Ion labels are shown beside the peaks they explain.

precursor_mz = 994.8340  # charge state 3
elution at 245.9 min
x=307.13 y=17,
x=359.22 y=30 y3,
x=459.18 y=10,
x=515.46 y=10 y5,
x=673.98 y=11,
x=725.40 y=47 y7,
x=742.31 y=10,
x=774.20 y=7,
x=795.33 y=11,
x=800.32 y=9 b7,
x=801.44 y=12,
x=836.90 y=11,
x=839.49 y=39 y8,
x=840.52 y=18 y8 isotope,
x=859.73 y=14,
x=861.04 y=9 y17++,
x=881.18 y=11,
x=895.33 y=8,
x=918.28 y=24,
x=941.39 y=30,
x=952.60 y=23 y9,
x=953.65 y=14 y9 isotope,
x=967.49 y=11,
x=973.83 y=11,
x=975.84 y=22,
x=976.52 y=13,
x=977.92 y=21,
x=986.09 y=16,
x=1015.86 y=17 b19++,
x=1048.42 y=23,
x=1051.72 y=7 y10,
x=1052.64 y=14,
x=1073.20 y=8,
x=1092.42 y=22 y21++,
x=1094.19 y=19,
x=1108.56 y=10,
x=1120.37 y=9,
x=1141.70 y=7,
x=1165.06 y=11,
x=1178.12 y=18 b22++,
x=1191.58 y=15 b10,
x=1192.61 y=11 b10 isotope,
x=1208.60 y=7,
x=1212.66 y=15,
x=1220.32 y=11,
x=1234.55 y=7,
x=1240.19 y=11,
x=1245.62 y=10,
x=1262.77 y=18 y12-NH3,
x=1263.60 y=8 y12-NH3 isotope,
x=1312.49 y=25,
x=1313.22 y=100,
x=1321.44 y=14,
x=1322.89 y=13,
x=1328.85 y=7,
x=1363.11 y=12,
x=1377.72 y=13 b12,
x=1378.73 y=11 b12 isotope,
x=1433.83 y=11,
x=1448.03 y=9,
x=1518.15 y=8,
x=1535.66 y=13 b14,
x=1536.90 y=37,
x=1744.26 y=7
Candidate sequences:
1) ITPIEDMPYMADGTPADIVLNPLGVPSR: 90%
Calculated monoisotopic mass: 2981.4878 Da
Precursor error: -2.6 ppm
Explained intensity: 34%
Bonds covered: 12 of 27
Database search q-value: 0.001
Order taken from the database: I1-M7, P8-M10, G13-T14, P15-I18, G24-V25, P26-R28

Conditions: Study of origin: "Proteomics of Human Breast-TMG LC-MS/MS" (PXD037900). Conditions of this sample: organism: Homo sapiens; material: decellularized breast tissue extracellular matrix; method: nanoLC-MS/MS, LTQ-Orbitrap Elite. Protease for the digest: trypsin. Fragmentation was done with CID. Fragment m/z values are accurate only to about 0.5.